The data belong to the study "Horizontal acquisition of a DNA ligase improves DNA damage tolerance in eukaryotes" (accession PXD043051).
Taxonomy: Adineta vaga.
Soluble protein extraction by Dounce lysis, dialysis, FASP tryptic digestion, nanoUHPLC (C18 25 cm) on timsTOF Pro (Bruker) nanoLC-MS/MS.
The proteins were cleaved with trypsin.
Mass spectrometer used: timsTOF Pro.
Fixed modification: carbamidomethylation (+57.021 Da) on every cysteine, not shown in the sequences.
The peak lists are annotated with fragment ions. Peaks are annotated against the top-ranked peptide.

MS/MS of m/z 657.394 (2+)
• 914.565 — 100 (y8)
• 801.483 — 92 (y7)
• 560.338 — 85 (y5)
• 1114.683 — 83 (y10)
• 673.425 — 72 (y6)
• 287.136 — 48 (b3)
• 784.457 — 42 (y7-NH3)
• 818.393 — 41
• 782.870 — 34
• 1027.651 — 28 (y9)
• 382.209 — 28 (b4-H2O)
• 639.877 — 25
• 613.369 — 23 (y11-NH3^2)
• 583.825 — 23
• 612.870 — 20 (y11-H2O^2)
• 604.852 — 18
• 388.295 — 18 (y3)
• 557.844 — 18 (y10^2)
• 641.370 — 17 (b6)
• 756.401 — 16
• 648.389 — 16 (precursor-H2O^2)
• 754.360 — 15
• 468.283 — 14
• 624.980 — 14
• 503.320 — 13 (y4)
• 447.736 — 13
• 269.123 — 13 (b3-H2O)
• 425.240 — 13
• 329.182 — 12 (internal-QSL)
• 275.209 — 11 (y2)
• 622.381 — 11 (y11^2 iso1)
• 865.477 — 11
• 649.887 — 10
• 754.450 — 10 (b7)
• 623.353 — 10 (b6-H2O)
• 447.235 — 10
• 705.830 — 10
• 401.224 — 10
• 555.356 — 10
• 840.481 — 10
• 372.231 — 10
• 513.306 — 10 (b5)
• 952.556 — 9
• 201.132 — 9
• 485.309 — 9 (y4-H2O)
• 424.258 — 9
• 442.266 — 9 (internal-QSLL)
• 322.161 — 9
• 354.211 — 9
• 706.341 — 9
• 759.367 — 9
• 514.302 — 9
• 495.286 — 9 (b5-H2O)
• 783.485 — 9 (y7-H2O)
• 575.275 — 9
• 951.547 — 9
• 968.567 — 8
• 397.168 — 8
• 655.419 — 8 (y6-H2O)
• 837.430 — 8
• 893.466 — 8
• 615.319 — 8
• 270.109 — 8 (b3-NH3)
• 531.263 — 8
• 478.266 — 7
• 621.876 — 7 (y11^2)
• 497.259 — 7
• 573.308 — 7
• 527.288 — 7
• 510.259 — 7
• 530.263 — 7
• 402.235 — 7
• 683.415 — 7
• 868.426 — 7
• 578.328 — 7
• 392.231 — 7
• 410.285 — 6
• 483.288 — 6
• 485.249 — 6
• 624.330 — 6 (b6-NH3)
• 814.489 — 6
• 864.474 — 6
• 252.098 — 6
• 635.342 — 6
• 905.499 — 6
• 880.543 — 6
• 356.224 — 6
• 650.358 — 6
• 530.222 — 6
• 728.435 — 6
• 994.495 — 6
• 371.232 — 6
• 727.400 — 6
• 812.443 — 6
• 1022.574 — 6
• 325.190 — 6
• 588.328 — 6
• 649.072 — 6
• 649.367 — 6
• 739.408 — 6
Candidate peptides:
#1 AQSLLQIGDLKK 0.99
Chemical formula: C58H104N16O18 | Theoretical neutral mass: 1312.7715 Da | Bond coverage: 10 of 11 | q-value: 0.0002 | Measured neutral mass: 1312.773 Da | Order not shown by the fragments: none